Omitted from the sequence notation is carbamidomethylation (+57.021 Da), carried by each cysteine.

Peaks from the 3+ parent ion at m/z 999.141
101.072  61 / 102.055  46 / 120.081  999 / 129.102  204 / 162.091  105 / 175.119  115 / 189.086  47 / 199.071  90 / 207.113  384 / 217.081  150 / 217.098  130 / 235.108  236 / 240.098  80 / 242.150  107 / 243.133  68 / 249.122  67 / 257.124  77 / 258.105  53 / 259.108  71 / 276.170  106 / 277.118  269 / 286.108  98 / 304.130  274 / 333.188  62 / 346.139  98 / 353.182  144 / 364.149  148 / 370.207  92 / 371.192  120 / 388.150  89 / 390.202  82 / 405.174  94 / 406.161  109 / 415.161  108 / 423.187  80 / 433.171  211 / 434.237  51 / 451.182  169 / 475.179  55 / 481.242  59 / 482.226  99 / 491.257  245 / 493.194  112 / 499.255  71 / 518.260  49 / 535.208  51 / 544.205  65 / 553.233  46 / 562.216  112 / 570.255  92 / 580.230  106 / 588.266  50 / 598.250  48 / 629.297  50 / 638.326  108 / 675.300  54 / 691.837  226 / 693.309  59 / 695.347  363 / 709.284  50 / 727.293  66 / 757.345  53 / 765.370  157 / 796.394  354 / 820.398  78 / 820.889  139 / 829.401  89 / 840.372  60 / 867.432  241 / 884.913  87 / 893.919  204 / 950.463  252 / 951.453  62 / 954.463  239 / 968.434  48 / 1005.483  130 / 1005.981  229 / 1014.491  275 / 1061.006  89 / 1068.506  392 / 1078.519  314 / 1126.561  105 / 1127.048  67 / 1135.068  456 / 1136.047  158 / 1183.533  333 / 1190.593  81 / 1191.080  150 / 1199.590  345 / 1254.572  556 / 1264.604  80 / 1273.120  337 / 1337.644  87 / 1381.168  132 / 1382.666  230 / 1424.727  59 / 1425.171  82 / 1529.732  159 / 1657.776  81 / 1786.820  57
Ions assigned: immonium Q 101.072, immonium E 102.055, immonium F 120.081, y1 175.119, int(SE-CO) 189.086, int(SE-H2O) 199.071, a2 207.113, int(SE) 217.081, b2-H2O 217.098, b2 235.108, int(LQ) 242.150, int(EL) 243.133, int(EF-CO) 249.122, int(QQ) 257.124, int(EF-H2O) 259.108, y2 276.170, int(EF) 277.118, b3-H2O 304.130, y3 333.188, int(SEF-H2O) 346.139, int(ELQ-H2O) 353.182, int(SEF) 364.149, int(LQQ) 370.207, int(ELQ) 371.192, int(EFE-H2O) 388.150, int(FEL) 390.202, int(EQF) 405.174, int(EFE) 406.161, a4 423.187, b4-H2O 433.171, y4 434.237, b4 451.182, y5 491.257, int(SEFE) 493.194, int(ELQQ) 499.255, int(FELQ) 518.260, a5 570.255, b5 598.250, y6 638.326, y14++ 691.837, y7 695.347, b6-H2O 709.284, b6 727.293, y15++ 765.370, y8 796.394, y16-H2O++ 820.398, y16-NH3++ 820.889, y16++ 829.401, b7 840.372, y9 867.432, y17-H2O++ 884.913, y17++ 893.919, y18++ 950.463, y10 954.463, b8 968.434, y19-H2O++ 1005.483, y19-NH3++ 1005.981, y19++ 1014.491, y11 1068.506, y20++ 1078.519, y21-NH3++ 1126.561, y21++ 1135.068, y12 1183.533, y22-NH3++ 1191.080, y22++ 1199.590, y13 1254.572, y23-NH3++ 1264.604, y23++ 1273.120, y24++ 1337.644, y25++ 1381.168, y14 1382.666, y15 1529.732, y17 1786.820
Shortlist:
* FSSEFELQQLEQFKADNSATGFGTGTR (99%)
Molecular formula: C131H195N35O46 | Theoretical neutral mass: 2994.3995 Da | Intensity explained: 85% | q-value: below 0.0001 | Measured neutral mass: 2994.401 Da | Order taken from the database: F1-S2

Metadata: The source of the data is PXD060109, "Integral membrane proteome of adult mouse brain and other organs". organism=Mus musculus. Recorded for this sample: genotype: wild type; material: kidney; extract: integral membrane fraction (carbonate-extracted); time: adult. The protease used was trypsin.